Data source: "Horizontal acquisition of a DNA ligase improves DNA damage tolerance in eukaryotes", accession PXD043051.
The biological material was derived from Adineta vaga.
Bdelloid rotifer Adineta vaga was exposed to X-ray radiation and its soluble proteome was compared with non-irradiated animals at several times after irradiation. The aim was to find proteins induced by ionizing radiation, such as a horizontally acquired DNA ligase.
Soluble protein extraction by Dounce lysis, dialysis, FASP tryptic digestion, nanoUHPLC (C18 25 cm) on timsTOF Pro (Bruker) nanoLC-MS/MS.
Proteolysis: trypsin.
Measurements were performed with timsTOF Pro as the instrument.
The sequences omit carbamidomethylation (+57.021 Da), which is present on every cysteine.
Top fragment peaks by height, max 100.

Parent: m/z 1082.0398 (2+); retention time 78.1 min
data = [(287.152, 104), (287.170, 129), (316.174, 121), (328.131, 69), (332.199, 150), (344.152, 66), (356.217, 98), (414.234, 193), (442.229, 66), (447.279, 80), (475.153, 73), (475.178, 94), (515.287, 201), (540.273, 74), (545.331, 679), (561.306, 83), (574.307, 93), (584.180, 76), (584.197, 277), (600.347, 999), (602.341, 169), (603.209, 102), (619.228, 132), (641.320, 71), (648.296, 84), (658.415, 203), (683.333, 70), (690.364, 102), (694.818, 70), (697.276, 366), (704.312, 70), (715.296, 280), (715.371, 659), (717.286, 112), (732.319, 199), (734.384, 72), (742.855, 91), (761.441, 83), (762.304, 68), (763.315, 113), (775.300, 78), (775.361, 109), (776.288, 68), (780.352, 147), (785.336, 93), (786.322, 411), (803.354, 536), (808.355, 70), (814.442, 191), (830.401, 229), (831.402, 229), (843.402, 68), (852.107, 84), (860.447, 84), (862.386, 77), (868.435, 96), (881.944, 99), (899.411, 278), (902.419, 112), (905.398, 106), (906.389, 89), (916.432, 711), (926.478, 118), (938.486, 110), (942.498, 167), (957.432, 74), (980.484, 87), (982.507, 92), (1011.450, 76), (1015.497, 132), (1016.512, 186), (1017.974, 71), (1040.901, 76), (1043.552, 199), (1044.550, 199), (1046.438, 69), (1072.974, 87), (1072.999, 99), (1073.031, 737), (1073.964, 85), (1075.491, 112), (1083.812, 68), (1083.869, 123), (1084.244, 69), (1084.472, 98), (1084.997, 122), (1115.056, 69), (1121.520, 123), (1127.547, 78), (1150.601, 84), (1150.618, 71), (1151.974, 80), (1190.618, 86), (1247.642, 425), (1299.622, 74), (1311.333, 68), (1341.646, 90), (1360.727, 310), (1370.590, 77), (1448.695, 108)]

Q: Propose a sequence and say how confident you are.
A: QWCGSLAIGFTQVDPNTIR (0.99)

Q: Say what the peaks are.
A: 287.152 (a_2), 475.178 (b_3), 600.347 (y_5), 619.228 (b_5), 715.296 (b_6-NH3), 715.371 (y_6), 732.319 (b_6), 775.361 (a_7), 785.336 (b_7-H2O), 786.322 (b_7-NH3), 803.354 (b_7), 814.442 (y_7), 899.411 (b_8-NH3), 916.432 (b_8), 942.498 (y_8), 1043.552 (y_9), 1044.550 (y_9+i), 1073.031 (precursor-H2O²⁺), 1190.618 (y_10), 1247.642 (y_11), 1360.727 (y_12), 1448.695 (b_13)

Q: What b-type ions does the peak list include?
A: b3, b5, b6, b7, b8 and b13.

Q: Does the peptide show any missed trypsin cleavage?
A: Zero missed sites.

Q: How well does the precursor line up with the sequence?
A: Theoretical m/z = 1082.0362, thus error = +3.3 ppm.